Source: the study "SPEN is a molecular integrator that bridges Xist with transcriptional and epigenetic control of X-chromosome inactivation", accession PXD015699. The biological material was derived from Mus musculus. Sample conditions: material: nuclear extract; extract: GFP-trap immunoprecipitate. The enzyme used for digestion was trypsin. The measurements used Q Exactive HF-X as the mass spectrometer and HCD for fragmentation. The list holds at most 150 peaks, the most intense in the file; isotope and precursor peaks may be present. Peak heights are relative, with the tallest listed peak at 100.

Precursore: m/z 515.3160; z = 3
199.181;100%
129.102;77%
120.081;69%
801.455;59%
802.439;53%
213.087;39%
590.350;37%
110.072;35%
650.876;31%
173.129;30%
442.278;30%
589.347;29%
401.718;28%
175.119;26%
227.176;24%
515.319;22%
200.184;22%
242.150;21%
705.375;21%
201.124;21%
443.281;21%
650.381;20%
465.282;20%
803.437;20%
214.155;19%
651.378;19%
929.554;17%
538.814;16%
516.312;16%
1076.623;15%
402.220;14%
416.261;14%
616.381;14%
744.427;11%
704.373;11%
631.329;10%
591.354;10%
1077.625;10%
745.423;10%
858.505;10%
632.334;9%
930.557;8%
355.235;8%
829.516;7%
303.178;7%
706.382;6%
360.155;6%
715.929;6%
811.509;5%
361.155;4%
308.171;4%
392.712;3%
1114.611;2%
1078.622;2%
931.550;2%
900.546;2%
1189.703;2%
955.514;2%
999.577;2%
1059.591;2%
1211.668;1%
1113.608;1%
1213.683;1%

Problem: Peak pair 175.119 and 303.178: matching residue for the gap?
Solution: Between the peaks lies a gap of 128.059, matching glutamine (Q), for which the residue mass is 128.059.

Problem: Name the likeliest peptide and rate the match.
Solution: LLQIFKGQSLLQR [99%]

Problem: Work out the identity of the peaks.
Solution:
175.12,y1+ +R
303.18,y2+ +Q
416.26,y3+ +L
616.38,y5+ +SL
801.46,y7+ +GQ
929.55,y8+ +K
465.28,y8++
1076.62,y9+ +F
538.81,y9++
1189.70,y10+ +I
715.93,y12++ +LQ
227.18,b2+ +LL
355.24,b3+ +Q
1059.59,y9-NH3+
650.38,y11-H2O++
650.88,y11-NH3++
199.18,a2+
515.32,prec+++
173.13,int. SL-CO
201.12,int. SL
214.16,int. LQ-CO
242.15,int. LQ
120.08,F immonium
200.18,a2+ iso1
651.38,y11-NH3++ iso1
930.56,y8+ iso1
1077.63,y9+ iso1
1078.62,y9+ iso2

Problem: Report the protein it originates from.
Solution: Flap endonuclease GEN homolog 1 (Gen1, Q8BMI4), residues 225 to 237.

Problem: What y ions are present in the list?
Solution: y1, y2, y3, y5, y7, y8, y9, y10 and y12.

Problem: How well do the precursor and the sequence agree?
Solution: The error is +1.0 ppm relative to the theoretical m/z of 515.3155.

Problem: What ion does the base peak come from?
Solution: m/z 199.181 is labelled a2+, which refers to the first 2 residues (LL), charge 1+, minus CO.